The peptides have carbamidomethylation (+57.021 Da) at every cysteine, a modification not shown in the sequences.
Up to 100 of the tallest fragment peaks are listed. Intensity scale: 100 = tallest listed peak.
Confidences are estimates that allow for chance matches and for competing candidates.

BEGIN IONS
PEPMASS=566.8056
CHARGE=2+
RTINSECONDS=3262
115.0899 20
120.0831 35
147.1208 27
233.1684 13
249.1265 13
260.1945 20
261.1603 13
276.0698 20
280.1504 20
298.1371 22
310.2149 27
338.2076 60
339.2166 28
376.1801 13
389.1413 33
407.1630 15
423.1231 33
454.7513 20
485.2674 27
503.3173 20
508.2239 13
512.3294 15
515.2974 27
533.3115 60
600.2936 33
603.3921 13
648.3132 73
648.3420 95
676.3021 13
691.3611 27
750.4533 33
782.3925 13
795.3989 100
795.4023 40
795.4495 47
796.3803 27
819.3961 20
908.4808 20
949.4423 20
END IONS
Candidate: [Gln->pyro-Glu]-QLLFDCLLK, 0.98
Mods: cyclisation to pyroglutamate on the N-terminus
Chemical formula: C53H85N11O14S
Error: -2.8 ppm
Explained intensity: 40%
Cleavages seen: 5 of 8
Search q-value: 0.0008
Measured neutral mass: 1131.597 Da
Peak assignments:
mz,ion
120.0831,F immonium
260.1945,y2
310.2149,a3
338.2076,b3
454.7513,y7++
485.2674,b4
515.2974,y4-H2O
533.3115,y4
600.2936,b5
648.3420,y5
795.4023,y6
908.4808,y7

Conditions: Protein digestion was performed with trypsin. Data were collected on TripleTOF 5600+.